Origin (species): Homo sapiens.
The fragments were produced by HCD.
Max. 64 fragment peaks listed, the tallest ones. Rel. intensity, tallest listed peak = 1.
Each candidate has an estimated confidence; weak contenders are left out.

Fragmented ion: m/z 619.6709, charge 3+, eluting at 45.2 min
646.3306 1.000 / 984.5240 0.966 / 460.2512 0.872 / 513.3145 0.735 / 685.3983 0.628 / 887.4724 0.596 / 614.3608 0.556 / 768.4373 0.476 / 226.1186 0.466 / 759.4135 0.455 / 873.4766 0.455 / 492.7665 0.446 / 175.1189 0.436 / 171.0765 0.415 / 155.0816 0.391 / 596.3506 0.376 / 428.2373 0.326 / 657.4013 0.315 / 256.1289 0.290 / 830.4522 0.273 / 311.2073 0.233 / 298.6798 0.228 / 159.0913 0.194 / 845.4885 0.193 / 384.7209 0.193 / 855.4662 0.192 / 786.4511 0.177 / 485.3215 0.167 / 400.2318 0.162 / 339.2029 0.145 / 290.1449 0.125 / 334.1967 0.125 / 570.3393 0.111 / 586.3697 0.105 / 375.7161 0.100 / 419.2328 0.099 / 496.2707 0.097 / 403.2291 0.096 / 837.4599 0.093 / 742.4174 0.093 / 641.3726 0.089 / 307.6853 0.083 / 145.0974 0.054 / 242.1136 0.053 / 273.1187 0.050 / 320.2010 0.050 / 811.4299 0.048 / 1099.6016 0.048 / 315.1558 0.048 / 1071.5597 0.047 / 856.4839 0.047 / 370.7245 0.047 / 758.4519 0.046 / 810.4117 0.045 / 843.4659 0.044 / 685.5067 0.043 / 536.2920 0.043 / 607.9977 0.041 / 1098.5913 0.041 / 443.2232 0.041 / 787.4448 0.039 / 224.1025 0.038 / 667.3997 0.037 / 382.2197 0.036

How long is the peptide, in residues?
18 residues in total.

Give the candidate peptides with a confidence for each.
RAATITATSPGALWGLDR
How sure: very strong

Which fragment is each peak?
155.08 int. PG
159.09 imm. W
175.12 y1
224.10 int. SPG-H2O
226.12 int. PGA
242.11 int. SPG
273.12 y2-NH3
290.14 y2
298.68 b6-H2O^2+
307.69 b6^2+
315.16 y5-NH3^2+
334.20 b7-H2O^2+
339.20 int. PGAL
382.22 b4-H2O
384.72 b8-H2O^2+
400.23 b4
403.23 y3
428.24 b9-H2O^2+
443.22 y4-NH3
460.25 y4
485.32 a5
492.77 y9^2+
513.31 b5
586.37 a6
596.35 b6-H2O
614.36 b6
646.33 y5
657.40 a7
685.40 b7
758.45 a8
759.41 y6
768.44 b8-H2O
786.45 b8
830.45 y7
845.49 a9
855.47 b9-H2O
873.48 b9
887.47 y8
984.52 y9
1071.56 y10
1098.59 b12
1099.60 b12 isotope

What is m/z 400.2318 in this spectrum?
m/z 400.2318: b4, the first 4 residues (RAAT), charge 1+.

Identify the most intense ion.
The ion y5 gives the peak at m/z 646.3306; it corresponds to the last 5 residues (WGLDR), charge 1+.

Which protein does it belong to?
cAMP-dependent protein kinase type II-beta regulatory subunit (PRKAR2B, P31323), residues 232 to 249.